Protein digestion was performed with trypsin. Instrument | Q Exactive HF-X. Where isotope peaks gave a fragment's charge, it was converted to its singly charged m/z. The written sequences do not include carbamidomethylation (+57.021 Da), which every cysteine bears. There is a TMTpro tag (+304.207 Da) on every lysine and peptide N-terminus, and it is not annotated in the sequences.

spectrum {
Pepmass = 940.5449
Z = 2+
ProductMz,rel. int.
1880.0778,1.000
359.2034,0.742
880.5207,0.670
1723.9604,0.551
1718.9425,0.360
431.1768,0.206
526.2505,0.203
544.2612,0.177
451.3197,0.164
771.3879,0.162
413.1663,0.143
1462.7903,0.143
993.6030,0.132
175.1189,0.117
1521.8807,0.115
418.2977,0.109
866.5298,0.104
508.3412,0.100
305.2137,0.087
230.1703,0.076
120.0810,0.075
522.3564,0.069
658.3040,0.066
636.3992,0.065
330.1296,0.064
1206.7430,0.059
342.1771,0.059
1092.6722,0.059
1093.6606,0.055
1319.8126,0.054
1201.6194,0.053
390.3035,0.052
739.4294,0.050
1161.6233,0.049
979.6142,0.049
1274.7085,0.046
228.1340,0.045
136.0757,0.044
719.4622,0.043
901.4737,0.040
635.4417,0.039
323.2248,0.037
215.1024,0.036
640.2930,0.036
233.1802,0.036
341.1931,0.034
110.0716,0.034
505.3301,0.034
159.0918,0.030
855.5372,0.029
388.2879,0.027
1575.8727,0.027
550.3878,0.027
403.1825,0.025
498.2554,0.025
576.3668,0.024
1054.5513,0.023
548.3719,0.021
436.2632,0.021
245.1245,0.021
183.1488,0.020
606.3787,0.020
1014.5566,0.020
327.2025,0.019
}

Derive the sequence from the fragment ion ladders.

The precursor's neutral mass is 1879.075 Da, given m/z 940.5449 and charge 2+.

With water plus a proton (19.018) as the starting point, the y ladder from the C-terminus reads:
y1 175.1189: +156.1011 = R
y3 359.2034: +184.0845 = a mass that would fit P + S
y ion 901.4737: +542.2703 = unidentified residues
y ion 1014.5566: +113.0829 = L/I
y ion 1161.6233: +147.0667 = F
y ion 1274.7085: +113.0852 = L/I
y ion 1462.7903: +188.0818 = a mass that would fit G + M, or S + T
Whole peptide (MH+) minus the last y ion: 417.29 = L/I with the terminal +304.21

b series from the N-terminal end, starting value H+ (1.007):
b1 418.2977: +417.2904 = L/I with the terminal +304.21
b2 505.3301: +87.0324 = S
b3 606.3787: +101.0486 = T
b4 719.4622: +113.0835 = L/I
b5 866.5298: +147.0676 = F
b6 979.6142: +113.0844 = L/I
b7 1093.6606: +114.0464 = N
b8 1206.7430: +113.0824 = L/I
b ion 1521.8807: +315.1377 = a mass that would fit E + W
The whole peptide (MH+ - H2O) lies 340.19 above the last b ion, matching unidentified residues

So far the sequence reads LSTLFLNL(315.1377 Da)(184.0845 Da)R, with masses in place of the unread parts. Mass does not tell L from I, so L stands for either.

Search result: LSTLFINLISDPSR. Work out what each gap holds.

Gap 315.1377 -> ISD (315.143)
Gap 184.0845 -> PS (184.085)
The whole peptide comes to 1879.074 Da, against 1879.075 measured.

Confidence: 0.99
Ion assignments: 1880.0778 [precursor+]; 359.2034 [y(3)+]; 1462.7903 [y(13)+]; 175.1189 [y(1)+]; 1521.8807 [b(11)+]; 418.2977 [b(1)+]; 866.5298 [b(5)+]; 305.2137 [whole tag]; 120.0810 [F immonium]; 1206.7430 [b(8)+]; 342.1771 [y(3)-NH3+]; 1093.6606 [b(7)+]; 390.3035 [a(1)+]; 1161.6233 [y(10)+]; 979.6142 [b(6)+]; 1274.7085 [y(11)+]; 719.4622 [b(4)+]; 901.4737 [y(8)+]; 341.1931 [y(3)-H2O+]; 505.3301 [b(2)+]; 245.1245 [y(2)-NH3+]; 606.3787 [b(3)+]; 1014.5566 [y(9)+]